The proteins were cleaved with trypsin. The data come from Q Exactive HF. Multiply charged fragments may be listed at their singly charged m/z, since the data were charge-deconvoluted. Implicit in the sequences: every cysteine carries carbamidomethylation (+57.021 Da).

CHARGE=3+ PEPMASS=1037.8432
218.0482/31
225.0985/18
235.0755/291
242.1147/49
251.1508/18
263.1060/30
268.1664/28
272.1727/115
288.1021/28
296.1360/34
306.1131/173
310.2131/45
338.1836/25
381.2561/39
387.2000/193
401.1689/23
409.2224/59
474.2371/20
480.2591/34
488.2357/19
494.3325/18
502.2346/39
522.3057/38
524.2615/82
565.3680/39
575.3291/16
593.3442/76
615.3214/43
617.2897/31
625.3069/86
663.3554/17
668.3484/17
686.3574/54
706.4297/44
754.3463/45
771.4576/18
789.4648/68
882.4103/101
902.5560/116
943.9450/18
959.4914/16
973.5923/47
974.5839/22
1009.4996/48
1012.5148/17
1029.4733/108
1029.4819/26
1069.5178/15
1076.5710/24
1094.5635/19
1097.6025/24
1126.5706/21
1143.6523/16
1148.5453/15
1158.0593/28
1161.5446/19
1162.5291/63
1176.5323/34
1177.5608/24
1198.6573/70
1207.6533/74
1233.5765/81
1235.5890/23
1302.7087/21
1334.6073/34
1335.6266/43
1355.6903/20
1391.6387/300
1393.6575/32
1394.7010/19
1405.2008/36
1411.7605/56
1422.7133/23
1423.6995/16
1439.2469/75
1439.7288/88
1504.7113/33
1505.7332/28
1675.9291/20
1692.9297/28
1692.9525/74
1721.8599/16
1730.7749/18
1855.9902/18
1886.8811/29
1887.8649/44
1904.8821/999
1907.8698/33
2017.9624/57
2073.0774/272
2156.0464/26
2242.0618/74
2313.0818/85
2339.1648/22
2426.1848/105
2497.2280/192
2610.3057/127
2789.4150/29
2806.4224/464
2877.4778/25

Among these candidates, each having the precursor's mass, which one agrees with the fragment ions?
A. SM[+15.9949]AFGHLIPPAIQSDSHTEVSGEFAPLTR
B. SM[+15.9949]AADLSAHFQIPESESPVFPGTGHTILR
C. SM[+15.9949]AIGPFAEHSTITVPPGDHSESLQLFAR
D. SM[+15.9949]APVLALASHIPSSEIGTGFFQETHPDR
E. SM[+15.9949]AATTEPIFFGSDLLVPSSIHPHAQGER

Result: D, SM[+15.9949]APVLALASHIPSSEIGTGFFQETHPDR.

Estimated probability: 0.99
Marked peaks:
SH internal: 225.10
b2: 235.08
b3-CH4SO: 242.11
HI internal: 251.15
APV internal: 268.17
b3-H2O: 288.10
ASH internal: 296.14
b3: 306.11
PVL internal: 310.21
SHI internal: 338.18
y3: 387.20
PSSE internal: 401.17
LASH internal: 409.22
a5: 474.24
PVLAL internal: 494.33
b5: 502.23
y4: 524.26
b6: 615.32
y10++: 617.29
y5: 625.31
b7-H2O: 668.35
b7: 686.36
y6: 754.35
y7: 882.41
y17-H2O++: 943.95
b20-H2O++: 959.49
y18++: 1009.50
y8: 1029.47
y19-NH3++: 1069.52
b11-H2O: 1076.57
b11: 1094.56
b12-CH4SO: 1143.65
y21-NH3++: 1148.55
y9: 1176.53
b12: 1207.65
y10: 1233.58
b24-NH3++: 1235.59
y11: 1334.61
y12: 1391.64
y26-H2O++: 1394.70
y27++: 1439.25
y13: 1504.71
y17-H2O: 1886.88
y17-NH3: 1887.86
y17: 1904.88
y18: 2017.96
y20: 2242.06
y21: 2313.08
y22: 2426.18
y23: 2497.23
y24: 2610.31
y26-NH3: 2789.42
y26: 2806.42
y27: 2877.48